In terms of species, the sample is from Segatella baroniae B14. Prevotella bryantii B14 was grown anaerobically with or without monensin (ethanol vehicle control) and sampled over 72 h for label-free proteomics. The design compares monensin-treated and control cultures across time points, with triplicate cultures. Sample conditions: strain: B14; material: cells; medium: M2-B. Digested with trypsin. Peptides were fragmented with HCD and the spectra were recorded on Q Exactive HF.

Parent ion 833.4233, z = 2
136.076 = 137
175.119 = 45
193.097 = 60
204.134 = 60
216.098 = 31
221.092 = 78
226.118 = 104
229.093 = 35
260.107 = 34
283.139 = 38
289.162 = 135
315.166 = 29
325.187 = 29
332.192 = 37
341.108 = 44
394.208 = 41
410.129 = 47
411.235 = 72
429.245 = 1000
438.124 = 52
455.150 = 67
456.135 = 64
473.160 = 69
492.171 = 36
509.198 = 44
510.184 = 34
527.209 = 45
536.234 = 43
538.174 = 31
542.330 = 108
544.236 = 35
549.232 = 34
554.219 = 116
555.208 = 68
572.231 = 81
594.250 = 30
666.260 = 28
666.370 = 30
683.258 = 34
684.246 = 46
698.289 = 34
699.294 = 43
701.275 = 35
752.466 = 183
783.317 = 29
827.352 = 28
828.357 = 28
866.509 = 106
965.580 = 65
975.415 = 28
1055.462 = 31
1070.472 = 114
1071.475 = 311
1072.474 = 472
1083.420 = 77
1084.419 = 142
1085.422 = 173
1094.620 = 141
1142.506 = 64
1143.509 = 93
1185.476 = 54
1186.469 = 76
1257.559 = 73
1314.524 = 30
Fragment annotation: 204.134 = y2, 332.192 = y3, 429.245 = y4, 542.330 = y5, 752.466 = y7, 866.509 = y8, 965.580 = y9, 1094.620 = y10, 473.160 = b4, 572.231 = b5, 701.275 = b6, 315.166 = y3-NH3, 411.235 = y4-H2O, 341.108 = b3-H2O, 455.150 = b4-H2O, 456.135 = b4-NH3, 554.219 = b5-H2O, 555.208 = b5-NH3, 683.258 = b6-H2O, 684.246 = b6-NH3, 783.317 = b7-NH3, 544.236 = a5, 226.118 = internal PQ, 229.093 = internal NN, 283.139 = internal PQG, 325.187 = internal NPL
Best hit: EDNNVEVNPLLPQGK
Confidence: 0.99
Molecular formula: C71H116N20O26; Bond coverage: 9 of 14; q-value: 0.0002; Protein: Six-hairpin glycosidase (PBR_1230, D8DV30); Organism: Segatella baroniae